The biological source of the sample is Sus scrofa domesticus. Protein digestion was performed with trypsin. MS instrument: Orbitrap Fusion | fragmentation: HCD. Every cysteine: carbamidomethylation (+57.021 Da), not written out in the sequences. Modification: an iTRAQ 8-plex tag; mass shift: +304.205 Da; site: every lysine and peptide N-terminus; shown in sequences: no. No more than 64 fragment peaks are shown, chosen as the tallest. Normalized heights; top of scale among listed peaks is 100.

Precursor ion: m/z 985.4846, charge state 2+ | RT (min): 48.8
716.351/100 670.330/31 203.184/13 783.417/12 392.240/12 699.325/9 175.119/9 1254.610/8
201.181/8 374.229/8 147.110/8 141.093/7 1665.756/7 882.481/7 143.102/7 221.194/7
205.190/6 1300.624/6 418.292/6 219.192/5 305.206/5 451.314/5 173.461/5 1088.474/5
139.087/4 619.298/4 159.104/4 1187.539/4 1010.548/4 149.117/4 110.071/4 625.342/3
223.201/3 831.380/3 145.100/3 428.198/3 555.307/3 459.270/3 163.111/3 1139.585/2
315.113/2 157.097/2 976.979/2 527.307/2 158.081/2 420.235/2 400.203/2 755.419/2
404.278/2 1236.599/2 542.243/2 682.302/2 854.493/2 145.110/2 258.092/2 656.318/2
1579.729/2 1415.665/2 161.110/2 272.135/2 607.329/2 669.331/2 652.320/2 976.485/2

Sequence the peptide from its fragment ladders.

The precursor's neutral mass is 1968.955 Da, given m/z 985.4846 and charge 2+.

Reading the y ions from the C-terminus, with water plus a proton (19.018) as the start:
y1 175.119: +156.101 = R
y? 459.270: +284.151 = tentatively Q + R, order unknown
y? 619.298: +160.028 = C(+57.02)
y? 716.351: +97.053 = P
y? 831.380: +115.029 = D
y? 1088.474: +257.094 = tentatively C(+57.02) + P, or E + Q, order unknown
y? 1187.539: +99.065 = V
y? 1300.624: +113.085 = L/I
y? 1415.665: +115.041 = D
What is left from the last y ion to MH+: 554.30 = tentatively S + Y, after taking off the terminal +304.21, order unknown

b-ion ladder, read starting at the N-terminus, from a single proton (1.007):
b1 392.240: +391.233 = S with the terminal +304.21
b2 555.307: +163.067 = Y
b3 670.330: +115.023 = D
b4 783.417: +113.087 = L/I
b5 882.481: +99.064 = V
b6 1010.548: +128.067 = Q
b7 1139.585: +129.037 = E
b8 1254.610: +115.025 = D

Putting the steps together: SYDLVQEDPC(284.151 Da)R. This is not a full sequence. I and L are not distinguished.

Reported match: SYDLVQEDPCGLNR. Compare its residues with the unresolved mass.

Gap 284.151 -> GLN (284.148)
Whole peptide: calculated 1968.952 Da, measured 1968.955.

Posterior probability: 99%
Annotated peaks:
716.351  y6
670.330  b3
783.417  b4
392.240  b1
699.325  y6-NH3
175.119  y1
1254.610  b8
882.481  b5
1300.624  y11
1088.474  y9
619.298  y5
1187.539  y10
1010.548  b6
831.380  y7
428.198  int PCGL
555.307  b2
459.270  y4
1139.585  b7
315.113  int PCG
976.979  p-NH3++
527.307  a2
755.419  a4
1236.599  b8-H2O
854.493  a5
258.092  int PC
1415.665  y12
272.135  y2-NH3
652.320  b3-H2O
976.485  p-H2O++